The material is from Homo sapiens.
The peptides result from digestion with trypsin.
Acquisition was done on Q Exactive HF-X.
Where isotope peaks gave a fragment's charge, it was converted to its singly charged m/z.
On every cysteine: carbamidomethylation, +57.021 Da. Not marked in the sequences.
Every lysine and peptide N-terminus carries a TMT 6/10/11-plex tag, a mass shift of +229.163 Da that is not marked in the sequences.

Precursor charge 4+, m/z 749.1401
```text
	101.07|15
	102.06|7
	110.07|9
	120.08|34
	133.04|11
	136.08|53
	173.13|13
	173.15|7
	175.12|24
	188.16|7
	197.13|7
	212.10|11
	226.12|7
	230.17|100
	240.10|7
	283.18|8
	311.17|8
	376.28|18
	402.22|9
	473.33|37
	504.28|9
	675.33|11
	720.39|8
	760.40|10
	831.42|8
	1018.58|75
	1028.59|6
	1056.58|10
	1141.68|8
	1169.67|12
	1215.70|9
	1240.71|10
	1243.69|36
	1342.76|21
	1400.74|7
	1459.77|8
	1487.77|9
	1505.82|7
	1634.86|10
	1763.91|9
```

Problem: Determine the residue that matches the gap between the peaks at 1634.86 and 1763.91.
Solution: The observed gap, 129.05, agrees with the residue mass of glutamate (E), 129.04.

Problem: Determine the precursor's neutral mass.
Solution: The neutral mass is 2992.531 Da, from (m/z − 1.00728) × 4.

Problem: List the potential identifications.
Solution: MQKGDPQVYEELFSYSCPK [high]

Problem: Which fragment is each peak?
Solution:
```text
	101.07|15 imm Q
	102.06|7 imm E
	110.07|9 n/a
	120.08|34 imm F
	133.04|11 imm C(cam)
	136.08|53 imm Y
	173.13|13 n/a
	173.15|7 n/a
	175.12|24 n/a
	188.16|7 n/a
	197.13|7 n/a
	212.10|11 n/a
	226.12|7 internal PQ
	230.17|100 cleaved tag
	240.10|7 n/a
	283.18|8 n/a
	311.17|8 n/a
	376.28|18 y1+
	402.22|9 n/a
	473.33|37 y2+
	504.28|9 n/a
	675.33|11 n/a
	720.39|8 y4+
	760.40|10 n/a
	831.42|8 n/a
	1018.58|75 b5+
	1028.59|6 n/a
	1056.58|10 n/a
	1141.68|8 n/a
	1169.67|12 n/a
	1215.70|9 a7+
	1240.71|10 n/a
	1243.69|36 b7+
	1342.76|21 b8+
	1400.74|7 n/a
	1459.77|8 n/a
	1487.77|9 n/a
	1505.82|7 b9+
	1634.86|10 b10+
	1763.91|9 b11+
```

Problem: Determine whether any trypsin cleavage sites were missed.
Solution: 1; cleavage was missed after K3.

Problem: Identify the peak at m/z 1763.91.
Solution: m/z 1763.91 is labelled b11+, which refers to the first 11 residues (MQKGDPQVYEE), charge 1+.

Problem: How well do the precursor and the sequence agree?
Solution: Error +1.0 ppm vs. calculated m/z 749.1394.

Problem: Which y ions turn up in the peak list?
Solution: y1, y2 and y4.